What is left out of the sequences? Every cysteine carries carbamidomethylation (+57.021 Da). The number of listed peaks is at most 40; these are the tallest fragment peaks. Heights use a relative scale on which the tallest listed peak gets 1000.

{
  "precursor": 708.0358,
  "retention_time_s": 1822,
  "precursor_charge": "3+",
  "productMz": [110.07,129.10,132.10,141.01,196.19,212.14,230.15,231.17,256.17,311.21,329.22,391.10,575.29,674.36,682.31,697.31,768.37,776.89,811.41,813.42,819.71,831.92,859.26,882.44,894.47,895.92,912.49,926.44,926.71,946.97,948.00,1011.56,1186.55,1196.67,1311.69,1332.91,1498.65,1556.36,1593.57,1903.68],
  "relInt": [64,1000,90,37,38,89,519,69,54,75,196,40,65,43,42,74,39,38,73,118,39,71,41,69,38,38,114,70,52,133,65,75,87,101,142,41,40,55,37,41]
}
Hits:
  TKVMDVHDGKVVSTHEQVL: almost certain, 99%
Modified residues: none | Formula: C91H152N26O30S | Monoisotopic mass: 2121.0888 Da | Intensity explained: 54% | Organism: Homo sapiens | Neutral mass: 2121.086 Da | Residues the ladder does not order: T1-K2, G9-K10, S13-E16
Fragment assignments: Imm-H (110.07), y1 (132.10), b2-H2O (212.14), b2 (230.15), y2 (231.17), b3-H2O (311.21), b3 (329.22), b5 (575.29), b6 (674.36), b7 (811.41), y7 (813.42), y15++ (831.92), b16++ (882.44), y8-H2O (894.47), y8 (912.49), b8 (926.44), y17++ (946.97), y9 (1011.56), y11 (1196.67), y12 (1311.69)

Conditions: The sample is from Homo sapiens. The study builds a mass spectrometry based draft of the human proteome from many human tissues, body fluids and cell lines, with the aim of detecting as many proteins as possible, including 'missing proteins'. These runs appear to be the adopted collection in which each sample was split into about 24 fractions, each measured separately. Fragmentation was done with HCD.